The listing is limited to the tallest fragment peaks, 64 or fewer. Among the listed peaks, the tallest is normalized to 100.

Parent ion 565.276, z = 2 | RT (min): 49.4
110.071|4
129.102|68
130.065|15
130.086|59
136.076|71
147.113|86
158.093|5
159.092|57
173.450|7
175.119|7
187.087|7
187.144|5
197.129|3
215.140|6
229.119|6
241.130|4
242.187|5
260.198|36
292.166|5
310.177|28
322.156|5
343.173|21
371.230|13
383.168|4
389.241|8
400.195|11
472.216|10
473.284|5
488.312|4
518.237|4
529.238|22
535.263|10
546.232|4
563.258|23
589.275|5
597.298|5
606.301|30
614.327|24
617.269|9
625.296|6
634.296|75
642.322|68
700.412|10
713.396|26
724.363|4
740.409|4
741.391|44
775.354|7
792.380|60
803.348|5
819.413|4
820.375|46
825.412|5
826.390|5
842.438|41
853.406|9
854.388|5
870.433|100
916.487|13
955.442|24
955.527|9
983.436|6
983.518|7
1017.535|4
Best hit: RENYAWYK
Confidence: confident, 99%
Also possible: none
Monoisotopic mass: 1128.5352 Da | Protein match: Uncharacterized protein (HMPREF0397_0595, D5RBL0) | Measured neutral mass: 1128.537 Da
Identified fragments: 147.113: y1 | 634.296: b5 | 136.076: Y immonium | 129.102: y1-H2O | 792.380: a6 | 130.086: y1-NH3 | 159.092: W immonium | 820.375: b6 | 606.301: a5 | 310.177: y2 | 955.442: a7 | 563.258: b4 | 400.195: b3 | 535.263: a4 | 617.269: b5-NH3 | 983.436: b7 | 292.166: y2-H2O | 803.348: b6-NH3 | 383.168: b3-NH3 | 546.232: b4-NH3
Likely interfering peptide: RADEGIVELK, 2+, precursor 565.31. Ions: 260.198: y2 | 343.173: b3 | 389.241: y3 | 472.216: b4 | 488.312: y4 | 529.238: b5 | 642.322: b6 | 741.391: b7 | 870.433: b8 | 983.518: b9

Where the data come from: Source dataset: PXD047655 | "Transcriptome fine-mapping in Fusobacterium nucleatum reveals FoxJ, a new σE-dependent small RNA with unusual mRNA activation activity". Sample from Fusobacterium nucleatum subsp. nucleatum ATCC 23726. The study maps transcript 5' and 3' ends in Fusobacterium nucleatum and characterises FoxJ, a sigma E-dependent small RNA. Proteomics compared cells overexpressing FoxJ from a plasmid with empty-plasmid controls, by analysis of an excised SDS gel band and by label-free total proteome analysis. Sample details: strain: ATCC 23726; material: cells; genome: NZ_CP028109.1. For digestion, trypsin was used. How were the spectra acquired? On Orbitrap Fusion, using HCD.